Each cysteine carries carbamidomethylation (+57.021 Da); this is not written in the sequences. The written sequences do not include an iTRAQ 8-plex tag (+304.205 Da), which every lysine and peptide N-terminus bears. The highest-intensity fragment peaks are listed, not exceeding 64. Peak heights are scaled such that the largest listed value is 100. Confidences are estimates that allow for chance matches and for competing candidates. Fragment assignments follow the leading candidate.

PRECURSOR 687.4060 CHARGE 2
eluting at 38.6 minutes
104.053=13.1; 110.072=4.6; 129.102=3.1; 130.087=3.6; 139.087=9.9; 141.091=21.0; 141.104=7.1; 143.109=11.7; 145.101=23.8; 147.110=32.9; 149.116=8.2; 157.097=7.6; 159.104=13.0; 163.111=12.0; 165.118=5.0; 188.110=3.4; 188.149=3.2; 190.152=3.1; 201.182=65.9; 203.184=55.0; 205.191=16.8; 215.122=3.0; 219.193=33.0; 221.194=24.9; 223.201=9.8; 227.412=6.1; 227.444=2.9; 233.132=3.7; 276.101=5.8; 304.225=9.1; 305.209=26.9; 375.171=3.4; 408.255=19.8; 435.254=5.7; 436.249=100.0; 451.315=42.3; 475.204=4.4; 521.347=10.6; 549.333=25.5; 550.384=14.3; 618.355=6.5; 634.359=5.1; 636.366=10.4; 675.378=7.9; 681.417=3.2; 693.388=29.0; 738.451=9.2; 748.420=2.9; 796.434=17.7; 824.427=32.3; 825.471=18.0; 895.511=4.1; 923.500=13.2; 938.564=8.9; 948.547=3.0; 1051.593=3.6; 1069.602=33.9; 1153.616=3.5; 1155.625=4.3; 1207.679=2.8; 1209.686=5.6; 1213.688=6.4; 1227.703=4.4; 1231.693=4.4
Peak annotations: y1 +K (451.315), y2 +V (550.384), y3 +M (681.417), y4 +G (738.451), y5 +S (825.471), y6 +I (938.564), b1 +M (436.249), b2 +I (549.333), b3 +S (636.366), b4 +G (693.388), b5 +M (824.427), b6 +V (923.500), b3-H2O (618.355), b4-H2O (675.378), a1 (408.255), a2 (521.347), a5 (796.434), internal-SGM (276.101), imm M (104.053), tag ion (305.209)
What it could be: {"MISGMVK": "very strong"}
Error: -4.2 ppm
Share of listed intensity explained: 45%
Bond coverage: 6 of 6
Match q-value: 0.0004
Residues whose order the peaks leave open: none

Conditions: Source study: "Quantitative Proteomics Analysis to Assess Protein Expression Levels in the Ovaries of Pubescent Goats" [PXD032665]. This one is from Capra hircus. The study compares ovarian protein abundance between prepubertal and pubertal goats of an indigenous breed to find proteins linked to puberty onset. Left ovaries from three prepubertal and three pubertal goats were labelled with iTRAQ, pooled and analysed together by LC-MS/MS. The sample: strain: Anhui white goat; material: ovary; itraq mix: prepubertal and pubertal ovaries. Digest: trypsin. MS instrument: Q Exactive HF.